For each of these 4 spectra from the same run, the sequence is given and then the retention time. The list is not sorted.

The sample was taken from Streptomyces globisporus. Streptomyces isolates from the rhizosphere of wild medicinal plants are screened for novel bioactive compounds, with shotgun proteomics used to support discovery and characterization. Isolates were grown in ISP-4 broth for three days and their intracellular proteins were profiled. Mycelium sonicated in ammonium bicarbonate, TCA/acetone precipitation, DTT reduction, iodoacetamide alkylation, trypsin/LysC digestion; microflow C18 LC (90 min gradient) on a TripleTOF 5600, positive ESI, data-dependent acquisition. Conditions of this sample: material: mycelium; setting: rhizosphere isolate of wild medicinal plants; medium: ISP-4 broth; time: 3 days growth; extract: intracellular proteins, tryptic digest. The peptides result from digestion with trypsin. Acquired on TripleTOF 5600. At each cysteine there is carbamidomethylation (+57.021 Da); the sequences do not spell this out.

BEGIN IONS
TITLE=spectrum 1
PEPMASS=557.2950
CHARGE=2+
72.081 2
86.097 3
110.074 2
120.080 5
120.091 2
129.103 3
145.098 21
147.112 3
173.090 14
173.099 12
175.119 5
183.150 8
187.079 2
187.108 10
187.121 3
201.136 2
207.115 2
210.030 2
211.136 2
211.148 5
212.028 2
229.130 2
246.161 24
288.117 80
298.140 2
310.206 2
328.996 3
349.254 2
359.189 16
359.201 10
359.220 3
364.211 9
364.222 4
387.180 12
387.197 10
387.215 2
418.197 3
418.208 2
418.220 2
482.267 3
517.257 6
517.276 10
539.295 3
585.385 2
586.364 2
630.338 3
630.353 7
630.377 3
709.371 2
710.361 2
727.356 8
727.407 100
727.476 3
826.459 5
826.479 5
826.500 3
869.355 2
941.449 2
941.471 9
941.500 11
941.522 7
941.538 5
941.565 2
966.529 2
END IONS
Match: TADVPIVGDAR - high
Fragment annotation: 175.119: y1; 418.208: y4; 517.276: y5; 630.353: y6; 727.407: y7; 364.211: y7^2+; 826.479: y8; 941.500: y9; 173.090: b2; 288.117: b3; 387.180: b4; 229.130: y2-NH3; 145.098: a2; 359.189: a4; 72.081: imm V; 86.097: imm L/I
RT: 20.7 min

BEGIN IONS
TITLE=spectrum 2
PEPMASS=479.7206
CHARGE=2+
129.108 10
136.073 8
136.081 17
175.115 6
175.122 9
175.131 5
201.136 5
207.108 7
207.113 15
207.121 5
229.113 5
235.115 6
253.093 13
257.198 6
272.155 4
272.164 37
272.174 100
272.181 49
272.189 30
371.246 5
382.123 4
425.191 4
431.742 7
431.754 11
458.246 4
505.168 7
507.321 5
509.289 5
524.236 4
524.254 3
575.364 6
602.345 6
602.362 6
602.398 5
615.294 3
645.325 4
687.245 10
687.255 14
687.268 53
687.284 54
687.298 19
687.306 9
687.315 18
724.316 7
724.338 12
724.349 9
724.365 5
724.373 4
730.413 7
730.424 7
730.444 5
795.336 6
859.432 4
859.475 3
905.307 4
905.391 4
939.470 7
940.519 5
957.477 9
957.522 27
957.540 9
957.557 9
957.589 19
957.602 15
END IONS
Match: YAAEHDPR - fairly high
Fragment annotation: 175.122: y1; 272.174: y2; 524.254: y4; 724.338: y6; 687.268: b6; 207.113: a2; 136.073: imm Y
RT: 5.6 min

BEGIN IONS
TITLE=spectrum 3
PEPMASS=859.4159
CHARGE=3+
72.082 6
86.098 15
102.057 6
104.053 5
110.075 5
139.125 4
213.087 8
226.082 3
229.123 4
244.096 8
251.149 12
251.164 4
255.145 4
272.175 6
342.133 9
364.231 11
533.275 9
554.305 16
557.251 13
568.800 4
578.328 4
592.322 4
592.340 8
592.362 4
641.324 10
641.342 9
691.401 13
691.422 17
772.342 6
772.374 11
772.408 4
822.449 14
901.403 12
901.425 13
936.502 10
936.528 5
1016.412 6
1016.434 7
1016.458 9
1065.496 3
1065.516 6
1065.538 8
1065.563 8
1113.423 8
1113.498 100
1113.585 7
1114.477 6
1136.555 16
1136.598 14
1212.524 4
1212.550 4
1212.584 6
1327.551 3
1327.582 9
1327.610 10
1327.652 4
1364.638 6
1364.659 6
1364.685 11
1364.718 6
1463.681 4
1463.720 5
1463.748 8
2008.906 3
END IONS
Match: LHILDVMNEAIDVPDEMSPNAPR - high
Fragment annotation: 272.175: y2; 554.305: y5; 641.342: y6; 772.374: y7; 901.425: y8; 1016.458: y9; 1113.498: y10; 557.251: y10^2+; 1212.584: y11; 1327.582: y12; 251.149: b2; 364.231: b3; 592.340: b5; 691.422: b6; 822.449: b7; 936.502: b8; 1065.538: b9; 533.275: b9^2+; 1136.598: b10; 568.800: b10^2+; 1364.685: b12; 1463.748: b13; 255.145: y2-NH3; 772.408: b14-NH3^2+; 213.087: PD internal; 72.082: imm V; 86.098: imm L/I; 104.053: imm M
RT: 40.8 min

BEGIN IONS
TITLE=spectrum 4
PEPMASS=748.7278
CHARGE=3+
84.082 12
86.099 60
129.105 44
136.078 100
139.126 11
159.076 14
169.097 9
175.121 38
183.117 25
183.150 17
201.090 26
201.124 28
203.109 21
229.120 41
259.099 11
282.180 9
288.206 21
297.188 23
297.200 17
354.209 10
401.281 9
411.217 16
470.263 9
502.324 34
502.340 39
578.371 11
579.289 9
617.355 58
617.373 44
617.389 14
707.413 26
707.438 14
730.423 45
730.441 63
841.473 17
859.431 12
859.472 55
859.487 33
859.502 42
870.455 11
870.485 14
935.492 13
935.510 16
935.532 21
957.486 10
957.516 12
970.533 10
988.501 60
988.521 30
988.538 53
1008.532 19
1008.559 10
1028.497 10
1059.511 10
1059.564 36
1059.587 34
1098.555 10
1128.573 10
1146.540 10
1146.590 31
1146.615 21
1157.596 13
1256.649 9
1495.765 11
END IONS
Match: LDPAKPIAEYSAEELDTLLR - high
Fragment annotation: 175.121: y1; 288.206: y2; 401.281: y3; 502.340: y4; 617.355: y5; 730.441: y6; 859.487: y7; 988.538: y8; 1059.564: y9; 1146.590: y10; 1008.532: y18^2+; 229.120: b2; 935.510: b9; 1256.649: b12; 841.473: y7-H2O; 970.533: y8-H2O; 1128.573: y10-H2O; 201.124: a2; 159.076: SA internal; 169.097: PA internal; 282.180: PIA internal; 84.082: imm K-NH3; 86.099: imm L/I; 136.078: imm Y
RT: 41.8 min